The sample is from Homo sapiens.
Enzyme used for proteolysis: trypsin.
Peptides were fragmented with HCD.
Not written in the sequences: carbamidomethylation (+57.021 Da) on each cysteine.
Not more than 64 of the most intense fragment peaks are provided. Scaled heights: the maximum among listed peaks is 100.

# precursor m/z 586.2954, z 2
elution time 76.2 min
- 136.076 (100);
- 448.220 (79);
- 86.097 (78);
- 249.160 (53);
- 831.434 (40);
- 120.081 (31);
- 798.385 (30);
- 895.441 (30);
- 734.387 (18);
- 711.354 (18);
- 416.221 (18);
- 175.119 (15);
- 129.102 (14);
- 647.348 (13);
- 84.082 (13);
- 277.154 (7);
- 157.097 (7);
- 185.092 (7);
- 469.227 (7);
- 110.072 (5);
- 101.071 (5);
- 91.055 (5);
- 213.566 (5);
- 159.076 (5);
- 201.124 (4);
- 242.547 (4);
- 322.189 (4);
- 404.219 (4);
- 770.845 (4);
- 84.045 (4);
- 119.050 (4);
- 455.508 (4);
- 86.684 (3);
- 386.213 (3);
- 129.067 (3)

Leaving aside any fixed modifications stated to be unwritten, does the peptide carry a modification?
Yes - oxidation on M7.

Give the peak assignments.
mz,ion
84.05,Imm-E-H2O
86.10,Imm-L/I
120.08,Imm-F
136.08,Imm-Y
157.10,int. PS-CO
175.12,y1
185.09,int. PS
201.12,int. SL
249.16,a2
277.15,b2
322.19,y2
416.22,y7-CH4SO 2+
448.22,y7 2+
469.23,y3
711.35,y5
734.39,y6-CH4SO
798.39,y6
831.43,y7-CH4SO
895.44,y7

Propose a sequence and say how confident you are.
1) YLPSLEM[+15.9949]FR (99%)

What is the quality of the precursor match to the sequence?
Calculated m/z 586.2944 implies an error of +1.6 ppm.

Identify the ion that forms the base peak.
The peak at m/z 136.076 comes from Imm-Y, that is, the immonium ion of tyrosine.